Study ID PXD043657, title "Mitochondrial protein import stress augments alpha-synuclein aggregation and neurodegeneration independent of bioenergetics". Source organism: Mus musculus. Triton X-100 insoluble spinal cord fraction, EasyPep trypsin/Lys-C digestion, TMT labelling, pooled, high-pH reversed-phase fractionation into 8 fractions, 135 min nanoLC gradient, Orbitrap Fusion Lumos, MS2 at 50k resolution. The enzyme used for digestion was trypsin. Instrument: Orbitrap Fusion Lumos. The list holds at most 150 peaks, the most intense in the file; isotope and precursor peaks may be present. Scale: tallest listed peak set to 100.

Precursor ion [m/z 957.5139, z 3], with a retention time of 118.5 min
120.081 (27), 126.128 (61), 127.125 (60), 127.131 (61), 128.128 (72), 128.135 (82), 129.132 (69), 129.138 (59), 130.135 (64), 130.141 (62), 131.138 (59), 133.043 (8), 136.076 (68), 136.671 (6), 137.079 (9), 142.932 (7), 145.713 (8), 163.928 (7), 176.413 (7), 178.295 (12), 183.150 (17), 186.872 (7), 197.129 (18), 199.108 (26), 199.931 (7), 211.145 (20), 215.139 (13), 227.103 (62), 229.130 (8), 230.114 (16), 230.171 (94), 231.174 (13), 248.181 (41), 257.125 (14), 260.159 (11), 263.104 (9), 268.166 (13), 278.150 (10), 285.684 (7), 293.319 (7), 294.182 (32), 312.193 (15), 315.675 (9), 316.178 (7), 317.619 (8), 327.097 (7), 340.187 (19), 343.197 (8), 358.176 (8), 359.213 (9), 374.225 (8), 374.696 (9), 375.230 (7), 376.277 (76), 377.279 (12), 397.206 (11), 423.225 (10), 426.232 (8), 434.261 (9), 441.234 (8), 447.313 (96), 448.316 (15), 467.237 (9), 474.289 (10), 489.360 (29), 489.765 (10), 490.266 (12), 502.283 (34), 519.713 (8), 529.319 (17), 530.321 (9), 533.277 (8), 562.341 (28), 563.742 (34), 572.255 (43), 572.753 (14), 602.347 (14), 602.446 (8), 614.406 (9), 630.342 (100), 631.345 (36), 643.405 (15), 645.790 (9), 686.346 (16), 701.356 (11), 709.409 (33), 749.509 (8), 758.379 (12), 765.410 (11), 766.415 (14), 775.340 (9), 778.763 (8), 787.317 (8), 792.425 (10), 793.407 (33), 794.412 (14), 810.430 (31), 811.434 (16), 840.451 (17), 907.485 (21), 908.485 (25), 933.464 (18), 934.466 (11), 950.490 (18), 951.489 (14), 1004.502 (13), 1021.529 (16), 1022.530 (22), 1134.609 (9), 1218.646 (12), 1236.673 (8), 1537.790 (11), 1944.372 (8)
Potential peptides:
- [TMT6plex]-GSQQYR[Deamidated]ALTVPELTQQMFDAK[TMT6plex] (confidence 90%)
Monoisotopic mass: 2869.5050 Da | Precursor error: +5.2 ppm | Share of listed intensity explained: 61% | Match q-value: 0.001
Peak identities:
b4 630.342
y2 447.313
tag ion 230.171
reporter ion 128.135
y1 376.277
reporter ion 128.128
reporter ion 129.132
imm. Y 136.076
reporter ion 130.135
reporter ion 130.141
reporter ion 126.128
reporter ion 127.131
reporter ion 127.125
reporter ion 129.138
reporter ion 131.138
b4 isotope 631.345
b3 502.283
b5 793.407
y4 709.409
y3 562.341
imm. F 120.081
int. PEL 340.187
b6 950.490
b6-17 933.464
y5 840.451
b7 1021.529
y2 isotope 448.316
a4 602.347
b5 isotope 794.412
b6 isotope 951.489
tag ion isotope 231.174
b7-17 1004.502
y1 isotope 377.279
a5 765.410
b6-17 isotope 934.466
a3 474.289
b8 1134.609
b6-17^2 467.237
imm. Y isotope 137.079
int. PELT 441.234
int. LTQ 343.197
int. TQQ 358.176
b2 374.225